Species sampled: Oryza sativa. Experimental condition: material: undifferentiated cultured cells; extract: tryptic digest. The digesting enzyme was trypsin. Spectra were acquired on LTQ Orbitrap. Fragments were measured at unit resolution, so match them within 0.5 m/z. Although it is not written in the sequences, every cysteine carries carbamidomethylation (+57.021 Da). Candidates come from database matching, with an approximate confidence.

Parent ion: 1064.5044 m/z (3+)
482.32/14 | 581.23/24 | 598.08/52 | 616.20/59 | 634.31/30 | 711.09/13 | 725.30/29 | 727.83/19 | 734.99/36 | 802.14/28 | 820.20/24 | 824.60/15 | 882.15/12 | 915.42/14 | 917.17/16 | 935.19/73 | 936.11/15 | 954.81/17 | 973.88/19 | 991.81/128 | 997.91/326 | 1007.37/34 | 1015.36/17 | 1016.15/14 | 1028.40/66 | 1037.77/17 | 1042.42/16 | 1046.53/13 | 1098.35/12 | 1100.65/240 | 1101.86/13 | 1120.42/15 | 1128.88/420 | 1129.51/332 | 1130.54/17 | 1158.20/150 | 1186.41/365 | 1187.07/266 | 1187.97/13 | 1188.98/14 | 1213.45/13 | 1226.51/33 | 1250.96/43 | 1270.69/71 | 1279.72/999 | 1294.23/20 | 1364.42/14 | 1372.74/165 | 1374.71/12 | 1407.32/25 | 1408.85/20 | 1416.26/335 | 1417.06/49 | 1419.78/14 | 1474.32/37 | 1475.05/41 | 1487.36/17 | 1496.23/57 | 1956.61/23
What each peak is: 725.30 is y6, 1226.51 is y10, 1100.65 is y18^2, 1128.88 is y19^2 +G, 1186.41 is y20^2 +D, 1279.72 is y21^2 +W, 1372.74 is y22^2 +W, 1416.26 is y23^2 +S, 1496.23 is y24^2 +C, 997.91 is y24^3, 634.31 is b5, 820.20 is b6 +W, 935.19 is b7 +D, 1475.05 is b24^2, 1270.69 is y21-H2O^2, 991.81 is y24-H2O^3, 616.20 is b5-H2O, 802.14 is b6-H2O, 936.11 is b7 M+1
Assignment: SICSWWDGPCLFEVLDCIEVPLRDPK [99%]
Molecular formula: C143H215N35O42S3
Calculated monoisotopic mass: 3190.4926 Da
Precursor mass error: -0.4 ppm
Matched intensity: 69%
Bond coverage: 10 of 25
Observed mass: 3190.491 Da
Order not fixed by the main ion series: S1-I2, P9-D16, C17-V20, P21-D24, P25-K26